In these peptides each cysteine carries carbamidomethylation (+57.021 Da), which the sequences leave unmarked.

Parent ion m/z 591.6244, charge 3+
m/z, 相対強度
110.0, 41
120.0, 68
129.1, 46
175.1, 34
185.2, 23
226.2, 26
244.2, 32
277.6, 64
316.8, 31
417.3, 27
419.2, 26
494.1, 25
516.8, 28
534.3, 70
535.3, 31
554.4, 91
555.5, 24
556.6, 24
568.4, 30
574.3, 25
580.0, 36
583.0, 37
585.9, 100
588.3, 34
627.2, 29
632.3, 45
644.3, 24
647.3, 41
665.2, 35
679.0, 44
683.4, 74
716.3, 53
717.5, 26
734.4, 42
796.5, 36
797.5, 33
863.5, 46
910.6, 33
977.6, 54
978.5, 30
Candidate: RFDDLSENLEHLER (prob. 0.99)
Modifications: none | Chemical formula: C75H117N23O27 | Error: +1.4 ppm | Intensity explained: 59% | Protein match: Thioredoxin, putative (TGME49_216510, S8EQ99) | Protein positions: 646-659 | Organism: Toxoplasma gondii | Neutral mass: 1771.851 Da | Order not fixed by the main ion series: R1-D3, L12-E13
What each peak is:
175.1  y1
417.3  y3
554.4  y4
683.4  y5
796.5  y6
910.6  y7
419.2  b3
534.3  b4
647.3  b5
734.4  b6
863.5  b7
977.6  b8
679.0  b11^2
129.1  a1
585.9  p-H2O^3
110.0  immonium H
120.0  immonium F
535.3  b4 13C
555.5  y4 13C
978.5  b8 13C

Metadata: This sample is of Toxoplasma gondii origin. Protein digestion was performed with trypsin. Mass spectrometer used: Orbitrap Eclipse. Fragment m/z values are accurate only to about 0.5.